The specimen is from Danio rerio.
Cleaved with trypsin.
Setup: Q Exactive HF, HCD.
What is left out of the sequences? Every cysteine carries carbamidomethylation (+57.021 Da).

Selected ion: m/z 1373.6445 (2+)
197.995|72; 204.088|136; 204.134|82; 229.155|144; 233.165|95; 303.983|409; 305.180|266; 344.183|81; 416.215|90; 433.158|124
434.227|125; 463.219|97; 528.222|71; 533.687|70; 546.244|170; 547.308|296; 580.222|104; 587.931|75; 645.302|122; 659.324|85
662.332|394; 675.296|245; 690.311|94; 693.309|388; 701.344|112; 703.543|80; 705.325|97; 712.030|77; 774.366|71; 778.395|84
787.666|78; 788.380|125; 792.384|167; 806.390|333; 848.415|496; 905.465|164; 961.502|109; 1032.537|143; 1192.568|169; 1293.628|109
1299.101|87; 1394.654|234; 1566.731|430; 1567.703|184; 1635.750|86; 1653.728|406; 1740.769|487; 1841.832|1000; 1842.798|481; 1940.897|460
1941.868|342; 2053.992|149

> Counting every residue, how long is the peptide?
25 amino acid residues.

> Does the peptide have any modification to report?
No, there is none to report.

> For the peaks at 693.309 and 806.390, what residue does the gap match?
The spacing of 113.081 matches leucine or isoleucine (L/I), whose residue mass is 113.084.

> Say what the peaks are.
y17	1841.832
y7	848.415
y16	1740.769
y18	1940.897
y14	1566.731
y15	1653.728
y6	662.332
b6	693.309
b7	806.390
y5	547.308
y3	305.180
b6-H2O	675.296
y12	1394.654
y10	1192.568
b8	905.465
y19	2053.992
y9	1032.537
b7-H2O	788.380
y4	434.227
SDTE internal	433.158
y6-NH3	645.302
y11	1293.628
y8	961.502
b4	463.219
a2	233.165
y4-H2O	416.215
y15-H2O	1635.750
a7	778.395
y2	204.134
TEI internal	344.183

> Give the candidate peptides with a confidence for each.
#1 FISDTEIVTSSGDTTCALWDLETGK [99%]

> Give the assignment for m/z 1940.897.
m/z 1940.897 is due to y18, that is, the last 18 residues (VTSSGDTTCALWDLETGK), charge 1+.